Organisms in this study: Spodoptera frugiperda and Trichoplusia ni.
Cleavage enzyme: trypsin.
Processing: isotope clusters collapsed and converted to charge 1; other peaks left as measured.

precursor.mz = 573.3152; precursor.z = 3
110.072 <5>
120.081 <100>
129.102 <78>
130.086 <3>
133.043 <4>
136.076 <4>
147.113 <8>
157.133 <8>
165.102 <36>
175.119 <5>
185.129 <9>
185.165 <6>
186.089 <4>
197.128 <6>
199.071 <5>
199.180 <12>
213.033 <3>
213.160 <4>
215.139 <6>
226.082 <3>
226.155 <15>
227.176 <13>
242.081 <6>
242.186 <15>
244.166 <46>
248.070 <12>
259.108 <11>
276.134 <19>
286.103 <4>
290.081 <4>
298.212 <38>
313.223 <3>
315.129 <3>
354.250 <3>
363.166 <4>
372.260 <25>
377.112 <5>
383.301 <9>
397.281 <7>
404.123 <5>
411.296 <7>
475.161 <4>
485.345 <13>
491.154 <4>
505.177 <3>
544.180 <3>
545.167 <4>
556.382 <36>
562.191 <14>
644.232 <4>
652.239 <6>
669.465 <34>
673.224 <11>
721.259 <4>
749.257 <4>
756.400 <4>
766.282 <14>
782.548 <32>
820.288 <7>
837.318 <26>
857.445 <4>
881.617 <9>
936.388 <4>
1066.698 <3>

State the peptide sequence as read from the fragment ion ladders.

The precursor is at m/z 573.3152, its charge is 3+, and its neutral mass is 1716.924 Da.

The y ions, taken from the C-terminus, build up from water plus a proton (19.018):
y1 147.113: +128.095 = K
y2 244.166: +97.053 = P
y3 372.260: +128.094 = K
y4 485.345: +113.085 = L/I
y5 556.382: +71.037 = A
y6 669.465: +113.083 = L/I
y7 782.548: +113.083 = L/I
y8 881.617: +99.069 = V
y10 1066.698: +185.081 = perhaps A + N, or G + Q (order unknown)
Spacing between the final y ion and MH+: 651.23 = a gap, left open

b ladder from the N-terminus, baseline proton = 1.007:
b2 276.134: +275.127 = perhaps F + Q, or K + M(+15.99) (order unknown)
b3 363.166: +87.032 = S
b5 652.239: +289.073 = perhaps C(+57.02) + E (order unknown)
b6 766.282: +114.043 = N
b7 837.318: +71.036 = A
b8 936.388: +99.070 = V

The steps fix <gap 275.127>S<gap 289.073>NAVLLALKPK, where a mass stands for residues that they leave open. Each L may be isoleucine.

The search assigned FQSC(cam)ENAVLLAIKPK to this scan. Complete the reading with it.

Gap 275.127 -> FQ (275.127)
Gap 289.073 -> C(cam)E (289.073)
The peptide's calculated mass is 1716.923 Da.

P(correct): 99%
Matched peaks:
120.081	imm. F
129.102	y1-H2O
130.086	y1-NH3
133.043	imm. C(cam)
147.113	y1
157.133	int. LA-CO
185.129	int. LA
185.165	int. VL-CO
199.180	int. LL-CO
213.160	int. VL
226.155	y2-H2O
227.176	int. LL
242.186	int. IK
244.166	y2
248.070	int. SC(cam)
259.108	b2-NH3
276.134	b2
290.081	int. C(cam)E
298.212	int. LLA
313.223	int. AIK
315.129	int. ENA
354.250	y3-H2O
363.166	b3
372.260	y3
377.112	int. SC(cam)E
397.281	int. AVLL
404.123	int. C(cam)EN
411.296	int. LLAI
475.161	int. C(cam)ENA
485.345	y4
491.154	int. SC(cam)EN
556.382	y5
652.239	b5
669.465	y6
749.257	b6-NH3
766.282	b6
782.548	y7
820.288	b7-NH3
837.318	b7
881.617	y8
936.388	b8
1066.698	y10